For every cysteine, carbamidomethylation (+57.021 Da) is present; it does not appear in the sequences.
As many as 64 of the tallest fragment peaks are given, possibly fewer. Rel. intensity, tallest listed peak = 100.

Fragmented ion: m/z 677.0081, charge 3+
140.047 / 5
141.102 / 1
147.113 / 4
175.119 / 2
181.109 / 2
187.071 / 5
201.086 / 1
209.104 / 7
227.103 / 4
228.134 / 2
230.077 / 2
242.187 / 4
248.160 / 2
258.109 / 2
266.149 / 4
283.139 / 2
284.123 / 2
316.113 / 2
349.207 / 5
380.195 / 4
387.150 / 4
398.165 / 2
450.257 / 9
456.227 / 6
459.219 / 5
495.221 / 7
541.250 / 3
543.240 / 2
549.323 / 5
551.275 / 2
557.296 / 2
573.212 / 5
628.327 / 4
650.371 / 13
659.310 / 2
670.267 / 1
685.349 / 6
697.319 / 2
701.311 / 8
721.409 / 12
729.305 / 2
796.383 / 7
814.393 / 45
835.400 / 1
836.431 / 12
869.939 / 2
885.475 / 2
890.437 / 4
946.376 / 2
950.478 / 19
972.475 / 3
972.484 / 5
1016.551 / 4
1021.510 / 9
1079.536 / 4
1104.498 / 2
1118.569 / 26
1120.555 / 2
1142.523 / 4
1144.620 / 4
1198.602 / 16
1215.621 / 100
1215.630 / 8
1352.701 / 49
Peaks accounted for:
147.113 y1 +K
248.160 y2 +T
349.207 y3 +T
450.257 y4 +T
549.323 y5 +V
650.371 y6 +T
721.409 y7 +A
836.431 y8 +D
950.478 y9 +N
1021.510 y10 +A
1118.569 y11 +P
1215.621 y12 +P
242.187 b2 +IK
557.296 b5 +ADE
628.327 b6 +A
685.349 b7 +G
814.393 b8 +E
456.227 b9++ +P
1079.536 b11 +PA
551.275 y11-NH3++
1198.602 y12-NH3
796.383 b8-H2O
187.071 int(AD)
201.086 int(EA)
227.103 int(EP)
230.077 int(ND)
258.109 int(EAG)
266.149 int(PPA)
283.139 int(PAN)
284.123 int(GEP)
316.113 int(ADE)
380.195 int(PPAN)
387.150 int(ADEA)
398.165 int(PAND)
495.221 int(PPAND)
Proposed peptide: IKADEAGEPPANDATVTTTK (confidence 99%)
Modified residues: none; Elemental formula: C85H141N23O34; Theoretical neutral mass: 2028.0011 Da; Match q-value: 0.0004; Taxon: Nematostella vectensis; Observed mass: 2028.002 Da

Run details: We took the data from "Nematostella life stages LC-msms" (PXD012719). Sample source (organism): Nematostella vectensis. The sample was digested using trypsin. What were the spectra measured on? Q Exactive. Peaks come from MaxQuant's processed lists, in which most multiply charged fragments are given as 1+.